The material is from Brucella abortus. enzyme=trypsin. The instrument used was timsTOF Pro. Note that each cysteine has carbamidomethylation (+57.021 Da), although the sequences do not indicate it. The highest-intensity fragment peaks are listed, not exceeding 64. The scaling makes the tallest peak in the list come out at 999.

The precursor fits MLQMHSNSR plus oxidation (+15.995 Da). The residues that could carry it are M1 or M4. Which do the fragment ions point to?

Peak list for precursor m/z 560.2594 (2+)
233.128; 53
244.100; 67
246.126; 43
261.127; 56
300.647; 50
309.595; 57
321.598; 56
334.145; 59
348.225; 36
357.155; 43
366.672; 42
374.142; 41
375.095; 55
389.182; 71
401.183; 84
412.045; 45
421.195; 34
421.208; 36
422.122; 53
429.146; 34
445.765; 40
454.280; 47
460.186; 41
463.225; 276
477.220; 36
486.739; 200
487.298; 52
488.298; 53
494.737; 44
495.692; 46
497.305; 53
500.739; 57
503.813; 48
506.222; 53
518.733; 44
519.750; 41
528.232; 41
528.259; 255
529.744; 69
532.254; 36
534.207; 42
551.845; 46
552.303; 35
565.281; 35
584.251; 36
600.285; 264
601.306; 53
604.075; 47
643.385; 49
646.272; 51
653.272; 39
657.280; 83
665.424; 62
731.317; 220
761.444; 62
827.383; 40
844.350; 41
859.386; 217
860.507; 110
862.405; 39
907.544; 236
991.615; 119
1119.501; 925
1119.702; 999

M1, not M4, is consistent with y8^2+ at 486.739, y6 at 731.317 and y7 at 859.386. Result: site M1, M[Oxidation]LQMHSNSR.

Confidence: 0.99
Fragment annotation:
ion	m/z
a2	233.128
b2	261.127
y5^2+	300.647
y6-H2O^2+	357.155
b3	389.182
y7-H2O^2+	421.195
y4	463.225
y8^2+	486.739
prec-CH4SO^2+	528.259
y5	600.285
b5	657.280
y6	731.317
y7	859.386
prec	1119.501